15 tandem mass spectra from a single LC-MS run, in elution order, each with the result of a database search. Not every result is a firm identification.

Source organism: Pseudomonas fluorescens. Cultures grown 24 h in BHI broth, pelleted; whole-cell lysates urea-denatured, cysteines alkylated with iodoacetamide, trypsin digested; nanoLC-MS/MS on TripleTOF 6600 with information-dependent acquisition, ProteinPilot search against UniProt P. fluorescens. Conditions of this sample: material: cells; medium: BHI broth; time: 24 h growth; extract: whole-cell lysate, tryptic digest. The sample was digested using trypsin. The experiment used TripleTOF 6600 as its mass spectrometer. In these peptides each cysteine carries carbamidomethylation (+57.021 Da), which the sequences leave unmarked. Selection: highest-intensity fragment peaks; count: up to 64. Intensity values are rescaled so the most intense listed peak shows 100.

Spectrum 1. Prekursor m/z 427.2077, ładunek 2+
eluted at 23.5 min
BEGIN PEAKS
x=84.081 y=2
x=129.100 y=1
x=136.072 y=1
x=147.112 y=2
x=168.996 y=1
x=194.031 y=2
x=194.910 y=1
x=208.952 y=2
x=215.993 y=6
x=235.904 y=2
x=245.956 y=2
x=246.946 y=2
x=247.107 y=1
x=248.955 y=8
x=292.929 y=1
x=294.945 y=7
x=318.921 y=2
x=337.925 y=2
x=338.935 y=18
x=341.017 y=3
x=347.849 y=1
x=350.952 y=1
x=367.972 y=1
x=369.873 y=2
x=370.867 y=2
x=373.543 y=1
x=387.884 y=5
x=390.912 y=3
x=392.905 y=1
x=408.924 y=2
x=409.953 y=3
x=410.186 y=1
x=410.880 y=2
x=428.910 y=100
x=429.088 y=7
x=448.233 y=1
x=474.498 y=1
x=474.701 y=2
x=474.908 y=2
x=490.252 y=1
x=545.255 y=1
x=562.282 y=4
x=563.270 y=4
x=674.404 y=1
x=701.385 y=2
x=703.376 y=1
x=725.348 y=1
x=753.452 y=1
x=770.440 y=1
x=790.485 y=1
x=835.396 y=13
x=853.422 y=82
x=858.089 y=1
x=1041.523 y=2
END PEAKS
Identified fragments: y1 +K at 147.112, y4 +DSV at 448.233, y5 +N at 562.282, y6 +Y at 725.348, y5-NH3 at 545.255, immonium K-NH3 at 84.081
Ranked matches: {"QYNDSVK": "90%"}

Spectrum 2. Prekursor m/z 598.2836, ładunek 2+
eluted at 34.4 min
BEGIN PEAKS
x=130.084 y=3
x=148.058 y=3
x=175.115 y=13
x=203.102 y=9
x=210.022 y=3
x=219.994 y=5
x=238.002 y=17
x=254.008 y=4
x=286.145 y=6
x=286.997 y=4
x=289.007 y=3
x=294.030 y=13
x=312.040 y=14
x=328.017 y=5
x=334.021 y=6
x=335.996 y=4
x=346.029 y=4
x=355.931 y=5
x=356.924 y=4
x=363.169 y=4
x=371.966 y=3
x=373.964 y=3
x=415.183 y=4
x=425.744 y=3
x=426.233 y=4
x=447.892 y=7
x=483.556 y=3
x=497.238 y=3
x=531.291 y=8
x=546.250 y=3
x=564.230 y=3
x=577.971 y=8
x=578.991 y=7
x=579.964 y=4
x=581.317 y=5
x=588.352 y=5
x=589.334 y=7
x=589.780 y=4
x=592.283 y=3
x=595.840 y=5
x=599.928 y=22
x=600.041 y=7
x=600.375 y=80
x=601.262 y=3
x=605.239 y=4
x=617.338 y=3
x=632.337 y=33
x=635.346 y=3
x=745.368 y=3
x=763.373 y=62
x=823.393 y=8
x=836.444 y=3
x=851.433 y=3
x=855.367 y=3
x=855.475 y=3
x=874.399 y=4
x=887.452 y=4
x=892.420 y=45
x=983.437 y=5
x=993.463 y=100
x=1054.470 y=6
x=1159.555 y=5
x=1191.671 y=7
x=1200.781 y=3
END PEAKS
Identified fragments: y4 at 531.291, y5 +T at 632.337, y6 +M at 763.373, y7 +E at 892.420, y8 +T at 993.463, y8^2+ at 497.238, b2 +TT at 203.102, b5 +TEM at 564.230, y6-H2O at 745.368, y7-H2O at 874.399, b3-H2O at 286.145, b4-H2O at 415.183, prec-NH3^2+ at 589.780
Ranked matches: {"TTTEMTQEVR": "99%"}

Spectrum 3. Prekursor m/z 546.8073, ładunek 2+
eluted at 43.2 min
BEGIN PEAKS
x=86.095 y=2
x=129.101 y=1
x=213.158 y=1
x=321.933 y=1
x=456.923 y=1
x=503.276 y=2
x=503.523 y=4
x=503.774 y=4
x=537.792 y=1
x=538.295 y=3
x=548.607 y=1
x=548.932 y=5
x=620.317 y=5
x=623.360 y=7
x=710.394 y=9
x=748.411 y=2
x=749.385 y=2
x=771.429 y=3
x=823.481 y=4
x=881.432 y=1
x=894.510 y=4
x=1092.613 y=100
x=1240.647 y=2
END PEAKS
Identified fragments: y5 at 623.360, y6 +S at 710.394, y7 +L at 823.481, y8 +A at 894.510, prec-NH3^2+ at 538.295, prec at 1092.613, immonium L/I at 86.095
Ranked matches: {"TPALSPHITR": "65%", "TPALSPHLTR": "25%"}
Mass alone cannot separate the I and L versions.

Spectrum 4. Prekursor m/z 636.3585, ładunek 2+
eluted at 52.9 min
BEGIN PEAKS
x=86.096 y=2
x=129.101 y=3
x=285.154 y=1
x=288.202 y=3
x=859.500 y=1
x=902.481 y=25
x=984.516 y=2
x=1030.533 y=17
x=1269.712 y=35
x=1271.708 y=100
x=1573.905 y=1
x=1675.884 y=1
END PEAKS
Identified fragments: y2 +LR at 288.202, y8 at 902.481, y10 +GA at 1030.533, b10 at 984.516, prec at 1271.708, immonium L/I at 86.096
Ranked matches: {"LKGAPVMATDLR": "90%"}

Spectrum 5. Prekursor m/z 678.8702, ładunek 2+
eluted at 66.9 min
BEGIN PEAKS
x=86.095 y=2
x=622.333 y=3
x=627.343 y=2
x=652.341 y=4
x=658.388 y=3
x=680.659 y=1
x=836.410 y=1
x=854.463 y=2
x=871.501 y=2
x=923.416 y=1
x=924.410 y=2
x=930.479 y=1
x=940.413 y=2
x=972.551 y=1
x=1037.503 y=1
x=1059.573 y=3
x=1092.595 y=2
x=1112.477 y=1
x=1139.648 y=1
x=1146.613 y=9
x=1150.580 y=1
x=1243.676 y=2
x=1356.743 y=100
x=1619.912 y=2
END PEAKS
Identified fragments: y6 at 652.341, immonium L/I at 86.095
Ranked matches: {"TYAAGKIPGGFFK": "60%"}

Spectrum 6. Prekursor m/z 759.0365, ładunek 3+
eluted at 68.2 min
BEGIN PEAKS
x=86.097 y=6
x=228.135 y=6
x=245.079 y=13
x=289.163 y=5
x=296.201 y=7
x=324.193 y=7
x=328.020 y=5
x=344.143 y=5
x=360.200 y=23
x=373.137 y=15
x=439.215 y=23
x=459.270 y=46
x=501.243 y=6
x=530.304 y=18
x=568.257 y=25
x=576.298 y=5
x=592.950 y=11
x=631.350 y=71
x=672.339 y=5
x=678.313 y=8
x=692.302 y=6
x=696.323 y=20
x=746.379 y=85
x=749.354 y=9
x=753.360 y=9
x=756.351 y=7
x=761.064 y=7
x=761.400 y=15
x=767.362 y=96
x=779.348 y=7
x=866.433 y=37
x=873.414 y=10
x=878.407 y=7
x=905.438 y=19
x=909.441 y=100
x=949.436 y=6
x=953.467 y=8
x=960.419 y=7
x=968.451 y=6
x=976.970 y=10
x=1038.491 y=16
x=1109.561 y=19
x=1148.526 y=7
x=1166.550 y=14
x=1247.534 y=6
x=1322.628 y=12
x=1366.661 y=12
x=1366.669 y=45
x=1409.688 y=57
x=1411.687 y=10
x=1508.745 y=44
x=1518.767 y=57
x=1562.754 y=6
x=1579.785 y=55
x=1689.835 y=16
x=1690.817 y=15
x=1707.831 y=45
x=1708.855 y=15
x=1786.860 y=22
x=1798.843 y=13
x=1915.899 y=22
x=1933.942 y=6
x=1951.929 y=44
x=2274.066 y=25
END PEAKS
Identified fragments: y2 +NR at 289.163, y3 +A at 360.200, y4 +V at 459.270, y5 +A at 530.304, y6 +T at 631.350, y7 +D at 746.379, y8 +Y at 909.441, y9 +E at 1038.491, y10 +Q at 1166.550, y11 +R at 1322.628, y12 +S at 1409.688, y13 +V at 1508.745, y14 +A at 1579.785, y15 +Q at 1707.831, y17 +DE at 1951.929, b3 +(pyro)-QLV at 324.193, b4 +D at 439.215, b5 +E at 568.257, b6 +Q at 696.323, b7 +A at 767.362, b8 +V at 866.433, b9 +S at 953.467, b10 +R at 1109.561, b12 +QE at 1366.661, b15^2+ +YDT at 873.414, b17 +AV at 1915.899, y10-H2O at 1148.526, y14-NH3 at 1562.754, y15-H2O at 1689.835, y15-NH3 at 1690.817, b6-H2O at 678.313, b7-H2O at 749.354, b13-H2O^2+ at 756.351, b16-H2O at 1798.843, b17-H2O^2+ at 949.436, a3 at 296.201, prec-NH3^3+ at 753.360, int(DE) at 245.079, int(VDE) at 344.143, int(DEQ) at 373.137, int(SRQE) at 501.243, immonium L/I at 86.097
Ranked matches: {"(pyro)-QLVDEQAVSRQEYDTAVANR": "99%"}

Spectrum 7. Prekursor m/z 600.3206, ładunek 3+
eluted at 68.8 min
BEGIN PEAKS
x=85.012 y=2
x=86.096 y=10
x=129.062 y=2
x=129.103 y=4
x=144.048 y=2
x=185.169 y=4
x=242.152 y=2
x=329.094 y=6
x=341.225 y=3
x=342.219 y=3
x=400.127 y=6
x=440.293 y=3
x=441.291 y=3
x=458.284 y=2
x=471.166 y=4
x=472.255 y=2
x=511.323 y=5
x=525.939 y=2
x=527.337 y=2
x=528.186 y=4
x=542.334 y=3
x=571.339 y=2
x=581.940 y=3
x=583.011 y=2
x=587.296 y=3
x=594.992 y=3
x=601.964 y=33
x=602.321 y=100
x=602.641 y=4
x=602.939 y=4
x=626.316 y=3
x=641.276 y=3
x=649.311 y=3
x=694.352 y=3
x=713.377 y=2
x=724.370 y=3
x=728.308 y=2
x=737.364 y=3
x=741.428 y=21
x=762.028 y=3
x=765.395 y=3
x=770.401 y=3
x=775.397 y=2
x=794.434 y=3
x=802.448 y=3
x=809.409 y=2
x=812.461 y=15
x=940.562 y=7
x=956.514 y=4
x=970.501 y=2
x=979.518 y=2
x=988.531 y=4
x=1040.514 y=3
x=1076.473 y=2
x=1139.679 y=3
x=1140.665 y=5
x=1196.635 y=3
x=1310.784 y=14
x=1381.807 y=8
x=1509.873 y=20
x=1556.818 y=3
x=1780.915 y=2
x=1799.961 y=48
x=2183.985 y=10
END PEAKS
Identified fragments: y6 at 741.428, y7 +A at 812.461, y8 +K at 940.562, y10 +SL at 1140.665, y12 +GI at 1310.784, y13 +A at 1381.807, y15 +GA at 1509.873, b3-H2O at 329.094, b4-H2O at 400.127, b5-H2O at 471.166, b6-H2O at 528.186, b7-H2O at 641.276, b8-H2O at 728.308, b11-H2O at 1040.514, immonium L/I at 86.096
Ranked matches: {"ECGAAGISLKAPQIEVR": "90%"}

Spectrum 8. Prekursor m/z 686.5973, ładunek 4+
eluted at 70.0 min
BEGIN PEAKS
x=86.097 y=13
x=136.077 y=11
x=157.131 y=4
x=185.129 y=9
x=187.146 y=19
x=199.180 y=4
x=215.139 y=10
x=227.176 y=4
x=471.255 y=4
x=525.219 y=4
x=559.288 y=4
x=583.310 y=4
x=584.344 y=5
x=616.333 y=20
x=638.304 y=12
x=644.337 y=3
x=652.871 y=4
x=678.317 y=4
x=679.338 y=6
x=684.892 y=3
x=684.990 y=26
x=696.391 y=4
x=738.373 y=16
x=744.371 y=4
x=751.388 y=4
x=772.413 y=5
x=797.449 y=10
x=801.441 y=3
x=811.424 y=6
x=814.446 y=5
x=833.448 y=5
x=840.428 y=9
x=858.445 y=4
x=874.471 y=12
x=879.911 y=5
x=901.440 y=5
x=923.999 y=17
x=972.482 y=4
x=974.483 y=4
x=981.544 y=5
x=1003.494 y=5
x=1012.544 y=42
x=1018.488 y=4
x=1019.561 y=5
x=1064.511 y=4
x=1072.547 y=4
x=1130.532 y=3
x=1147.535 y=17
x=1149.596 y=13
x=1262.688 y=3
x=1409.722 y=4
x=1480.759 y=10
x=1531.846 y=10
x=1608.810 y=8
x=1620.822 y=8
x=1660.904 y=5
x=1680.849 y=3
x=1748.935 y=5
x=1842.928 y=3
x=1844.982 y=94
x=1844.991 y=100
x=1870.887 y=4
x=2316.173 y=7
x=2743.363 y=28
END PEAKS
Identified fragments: y10 at 981.544, y14 at 1409.722, y15 +A at 1480.759, y16 +Q at 1608.810, y17^2+ +A at 840.428, y18 +Y at 1842.928, y19^2+ +Y at 1003.494, y22 +PNV at 2316.173, b2 +LA at 185.129, b7 at 738.373, b8 +Y at 901.440, b9 +Y at 1064.511, a2 at 157.131, prec at 2743.363, immonium L/I at 86.097, immonium Y at 136.077
Ranked matches: {"LADQPNVYYAQAYAGHGLNATHLAGK": "90%"}
Another precursor seems to contribute: TIPSEGLVIHPTTEPALQR [z=3] - b2 at 215.139, y9 at 1012.544, y10 at 1149.596, y11 at 1262.688, y14 at 1531.846, y15 at 1660.904, y17 at 1844.982

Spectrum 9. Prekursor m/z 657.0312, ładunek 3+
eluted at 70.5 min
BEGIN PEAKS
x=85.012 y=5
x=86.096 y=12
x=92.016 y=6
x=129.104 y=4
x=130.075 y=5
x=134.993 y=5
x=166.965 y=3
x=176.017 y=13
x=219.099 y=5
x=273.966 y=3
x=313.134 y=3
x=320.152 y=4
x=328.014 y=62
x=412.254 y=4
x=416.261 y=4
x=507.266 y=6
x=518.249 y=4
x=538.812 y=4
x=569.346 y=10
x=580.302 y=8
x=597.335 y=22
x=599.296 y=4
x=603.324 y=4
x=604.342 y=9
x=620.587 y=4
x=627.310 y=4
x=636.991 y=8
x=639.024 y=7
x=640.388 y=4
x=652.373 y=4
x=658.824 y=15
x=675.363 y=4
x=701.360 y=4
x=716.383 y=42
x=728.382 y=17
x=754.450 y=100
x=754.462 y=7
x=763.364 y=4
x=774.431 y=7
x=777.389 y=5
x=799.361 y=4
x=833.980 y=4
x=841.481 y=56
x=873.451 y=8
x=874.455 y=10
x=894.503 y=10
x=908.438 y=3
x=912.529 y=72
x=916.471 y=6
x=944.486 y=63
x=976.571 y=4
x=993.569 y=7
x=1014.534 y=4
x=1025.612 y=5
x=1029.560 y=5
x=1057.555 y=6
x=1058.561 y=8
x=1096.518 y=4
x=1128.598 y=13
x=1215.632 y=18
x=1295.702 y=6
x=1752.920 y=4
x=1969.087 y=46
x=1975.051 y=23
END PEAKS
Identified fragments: y3 +LQR at 416.261, y6 +PQL at 754.462, y7 +S at 841.481, y8 +A at 912.529, y9 +I at 1025.612, b8 at 873.451, b9 +A at 944.486, b10 +I at 1057.555, b11 +A at 1128.598, b12 +S at 1215.632, b16^2+ at 833.980, y5-NH3 at 640.388, y8-H2O at 894.503, prec at 1969.087, immonium L/I at 86.096, b10 iso1 at 1058.561
Ranked matches: {"KEVLVCSGAIASPQLLQR": "65%", "KEVIVCSGAIASPQLLQR": "25%"}
Mass alone cannot separate the I and L versions.

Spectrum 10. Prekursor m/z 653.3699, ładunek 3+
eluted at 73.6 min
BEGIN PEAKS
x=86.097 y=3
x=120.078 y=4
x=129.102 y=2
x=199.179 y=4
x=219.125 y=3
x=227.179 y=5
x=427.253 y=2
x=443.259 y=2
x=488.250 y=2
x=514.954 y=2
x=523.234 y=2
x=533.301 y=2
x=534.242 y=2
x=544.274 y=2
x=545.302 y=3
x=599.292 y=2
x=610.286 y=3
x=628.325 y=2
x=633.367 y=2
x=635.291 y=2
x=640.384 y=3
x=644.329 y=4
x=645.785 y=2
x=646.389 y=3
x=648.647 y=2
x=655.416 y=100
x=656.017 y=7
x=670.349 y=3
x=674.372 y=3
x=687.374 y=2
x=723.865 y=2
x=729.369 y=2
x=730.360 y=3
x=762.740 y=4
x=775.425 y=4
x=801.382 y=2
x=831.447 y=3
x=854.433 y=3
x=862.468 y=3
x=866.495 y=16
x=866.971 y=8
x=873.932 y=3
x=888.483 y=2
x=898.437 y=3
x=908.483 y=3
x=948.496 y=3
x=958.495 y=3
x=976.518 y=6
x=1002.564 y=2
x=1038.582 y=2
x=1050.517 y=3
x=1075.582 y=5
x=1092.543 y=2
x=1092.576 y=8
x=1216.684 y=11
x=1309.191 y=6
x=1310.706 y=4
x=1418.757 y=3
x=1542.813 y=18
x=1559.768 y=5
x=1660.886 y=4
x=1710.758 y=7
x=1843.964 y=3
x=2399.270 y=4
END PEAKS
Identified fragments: y4 at 534.242, y6 +PV at 730.360, y8 +PA at 898.437, y10 +PP at 1092.543, y13 +GLR at 1418.757, y15 +EI at 1660.886, b2 +LL at 227.179, b4 +AE at 427.253, a2 at 199.179, immonium L/I at 86.097
Ranked matches: {"LLAEIGLRPPPAPVKEEE": "90%"}

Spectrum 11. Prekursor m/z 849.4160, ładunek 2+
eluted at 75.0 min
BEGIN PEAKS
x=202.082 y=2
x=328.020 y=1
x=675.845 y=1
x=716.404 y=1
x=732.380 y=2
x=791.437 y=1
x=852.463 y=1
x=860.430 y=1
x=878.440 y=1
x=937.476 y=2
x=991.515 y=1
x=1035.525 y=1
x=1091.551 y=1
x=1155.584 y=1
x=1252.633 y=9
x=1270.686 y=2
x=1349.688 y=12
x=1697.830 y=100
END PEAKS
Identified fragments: y8 at 937.476, y10 +FA at 1155.584, y11 +P at 1252.633, y12 +P at 1349.688, b2 +SN at 202.082, prec at 1697.830
Ranked matches: {"SNFPPFAGFRDVESK": "90%"}

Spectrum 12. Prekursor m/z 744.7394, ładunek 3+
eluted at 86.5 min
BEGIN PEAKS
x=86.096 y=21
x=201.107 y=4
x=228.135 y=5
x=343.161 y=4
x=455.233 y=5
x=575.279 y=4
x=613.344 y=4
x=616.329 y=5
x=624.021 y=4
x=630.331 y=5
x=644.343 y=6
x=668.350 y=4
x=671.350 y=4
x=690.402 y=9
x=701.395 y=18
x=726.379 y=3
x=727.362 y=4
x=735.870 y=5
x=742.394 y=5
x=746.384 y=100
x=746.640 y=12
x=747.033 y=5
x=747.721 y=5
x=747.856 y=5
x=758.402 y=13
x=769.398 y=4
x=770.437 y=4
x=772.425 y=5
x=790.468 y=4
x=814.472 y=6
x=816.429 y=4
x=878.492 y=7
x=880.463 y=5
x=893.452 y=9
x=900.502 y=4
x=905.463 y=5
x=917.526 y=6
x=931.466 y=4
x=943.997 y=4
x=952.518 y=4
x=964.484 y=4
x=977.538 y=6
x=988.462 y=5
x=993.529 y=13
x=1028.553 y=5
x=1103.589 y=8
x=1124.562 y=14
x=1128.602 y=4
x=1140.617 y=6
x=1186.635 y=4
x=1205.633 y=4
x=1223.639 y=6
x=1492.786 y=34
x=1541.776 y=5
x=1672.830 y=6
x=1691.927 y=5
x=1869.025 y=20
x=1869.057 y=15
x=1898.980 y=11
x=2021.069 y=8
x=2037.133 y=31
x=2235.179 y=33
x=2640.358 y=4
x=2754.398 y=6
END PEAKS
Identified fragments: y6 at 690.402, y8 +QV at 917.526, y10 +GE at 1103.589, y16^2+ at 905.463, b8 at 900.502, b11 +QTG at 1186.635, y9-H2O at 1028.553, y14-NH3^2+ at 758.402, immonium L/I at 86.096
Ranked matches: {"IVPLNYSLQTGEQVEIITSK": "90%"}

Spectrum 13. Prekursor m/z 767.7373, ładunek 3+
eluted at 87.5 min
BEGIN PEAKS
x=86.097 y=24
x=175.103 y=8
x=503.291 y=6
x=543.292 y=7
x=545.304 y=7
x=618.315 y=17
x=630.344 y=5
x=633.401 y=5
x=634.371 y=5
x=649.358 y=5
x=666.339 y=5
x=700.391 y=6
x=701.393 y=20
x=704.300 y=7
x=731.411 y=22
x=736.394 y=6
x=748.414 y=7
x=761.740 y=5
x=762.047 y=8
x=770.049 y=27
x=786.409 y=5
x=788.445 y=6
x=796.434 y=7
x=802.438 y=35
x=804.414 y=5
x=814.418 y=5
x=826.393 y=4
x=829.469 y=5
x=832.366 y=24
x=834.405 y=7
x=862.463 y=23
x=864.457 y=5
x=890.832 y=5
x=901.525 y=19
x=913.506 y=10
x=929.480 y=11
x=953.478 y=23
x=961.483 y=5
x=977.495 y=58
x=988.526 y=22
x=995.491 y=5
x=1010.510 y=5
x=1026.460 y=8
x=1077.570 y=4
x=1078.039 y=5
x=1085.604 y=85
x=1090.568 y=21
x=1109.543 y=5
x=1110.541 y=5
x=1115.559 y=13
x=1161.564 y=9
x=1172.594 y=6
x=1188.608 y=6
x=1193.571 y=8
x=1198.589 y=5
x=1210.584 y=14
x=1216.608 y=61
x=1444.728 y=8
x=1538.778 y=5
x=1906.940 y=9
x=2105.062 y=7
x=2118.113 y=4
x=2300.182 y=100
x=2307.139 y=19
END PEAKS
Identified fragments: y4 at 503.291, y5 +D at 618.315, y6 +L at 731.411, y7 +A at 802.438, y8 +V at 901.525, y9 +S at 988.526, y10 +P at 1085.604, y10^2+ at 543.292, b8 at 929.480, b9 +W at 1115.559, b10 +T at 1216.608, b10-H2O at 1198.589, a10 at 1188.608, prec-H2O^3+ at 761.740, immonium L/I at 86.097
Ranked matches: {"SPAIFRQEWTPSVALDLNTR": "90%"}

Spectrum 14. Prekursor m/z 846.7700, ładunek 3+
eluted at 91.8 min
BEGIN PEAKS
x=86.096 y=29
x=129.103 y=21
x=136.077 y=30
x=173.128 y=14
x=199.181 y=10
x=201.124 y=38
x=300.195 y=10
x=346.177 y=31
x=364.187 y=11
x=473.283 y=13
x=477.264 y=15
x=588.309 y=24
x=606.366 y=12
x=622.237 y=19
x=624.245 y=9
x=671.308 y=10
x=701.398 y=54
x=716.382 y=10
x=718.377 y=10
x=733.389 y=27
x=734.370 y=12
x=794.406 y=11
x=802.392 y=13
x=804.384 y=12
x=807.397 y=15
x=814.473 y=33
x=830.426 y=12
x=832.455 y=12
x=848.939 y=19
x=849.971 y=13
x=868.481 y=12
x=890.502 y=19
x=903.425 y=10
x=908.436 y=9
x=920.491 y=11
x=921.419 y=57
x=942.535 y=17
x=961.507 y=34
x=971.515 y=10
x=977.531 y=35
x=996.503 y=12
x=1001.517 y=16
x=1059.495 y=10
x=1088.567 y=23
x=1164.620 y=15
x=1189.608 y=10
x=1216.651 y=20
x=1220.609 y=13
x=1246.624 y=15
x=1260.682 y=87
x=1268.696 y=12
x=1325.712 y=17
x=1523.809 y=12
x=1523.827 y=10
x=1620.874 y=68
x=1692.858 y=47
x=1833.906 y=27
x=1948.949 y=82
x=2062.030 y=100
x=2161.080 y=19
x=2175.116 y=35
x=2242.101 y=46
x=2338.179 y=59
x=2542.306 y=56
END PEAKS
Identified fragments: y5 at 606.366, y8 +GNL at 890.502, y9 +S at 977.531, y11 +PW at 1260.682, y16 at 1833.906, y17 +D at 1948.949, y18 +I at 2062.030, y19 +L at 2175.116, y20 +Y at 2338.179, b2 +VT at 201.124, b3 +Y at 364.187, b4 +L at 477.264, y1-H2O at 129.103, b3-H2O at 346.177, b7-NH3 at 802.392, a2 at 173.128, immonium L/I at 86.096, immonium Y at 136.077
Ranked matches: {"VTYLIDNESDKPWSGNLFAQLK": "90%"}
Another precursor seems to contribute: SIVPSGYGCPPTGPTQQLLDQLGR [z=3] - b3 at 300.195, y4 at 473.283, y5 at 588.309, y6 at 701.398, b9 at 921.419, y8 at 942.535, y11 at 1268.696, y14 at 1523.827, y15 at 1620.874, y21 at 2242.101

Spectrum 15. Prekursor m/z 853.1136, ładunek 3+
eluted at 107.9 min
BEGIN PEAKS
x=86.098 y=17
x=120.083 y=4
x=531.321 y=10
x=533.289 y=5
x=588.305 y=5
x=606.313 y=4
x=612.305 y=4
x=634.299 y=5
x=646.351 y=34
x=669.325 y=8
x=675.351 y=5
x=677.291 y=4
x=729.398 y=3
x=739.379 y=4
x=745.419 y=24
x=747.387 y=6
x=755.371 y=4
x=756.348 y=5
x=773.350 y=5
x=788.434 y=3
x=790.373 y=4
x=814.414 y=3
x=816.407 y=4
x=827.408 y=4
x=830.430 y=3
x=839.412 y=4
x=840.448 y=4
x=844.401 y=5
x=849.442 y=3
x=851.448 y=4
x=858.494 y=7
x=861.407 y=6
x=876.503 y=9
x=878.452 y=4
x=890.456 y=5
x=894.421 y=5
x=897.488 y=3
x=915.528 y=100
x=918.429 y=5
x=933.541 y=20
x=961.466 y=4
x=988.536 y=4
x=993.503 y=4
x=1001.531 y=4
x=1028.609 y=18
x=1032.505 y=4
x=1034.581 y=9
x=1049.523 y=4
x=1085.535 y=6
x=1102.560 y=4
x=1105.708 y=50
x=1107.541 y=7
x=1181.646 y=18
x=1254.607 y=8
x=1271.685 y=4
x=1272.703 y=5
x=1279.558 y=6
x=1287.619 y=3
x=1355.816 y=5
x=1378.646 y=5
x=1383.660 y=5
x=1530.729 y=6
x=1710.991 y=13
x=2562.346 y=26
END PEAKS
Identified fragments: y5 at 531.321, y6 +D at 646.351, y7 +V at 745.419, y8 +L at 858.494, y9 +G at 915.528, y10 +L at 1028.609, y12 +NE at 1271.685, b6 at 677.291, b7 +L at 790.373, b8 +A at 861.407, b9 +G at 918.429, y17-NH3^2+ at 840.448, b7-NH3 at 773.350, b14-NH3 at 1383.660, immonium L/I at 86.098
Ranked matches: {"NDNGLYLAGPSLANELGLVDGSVLR": "90%"}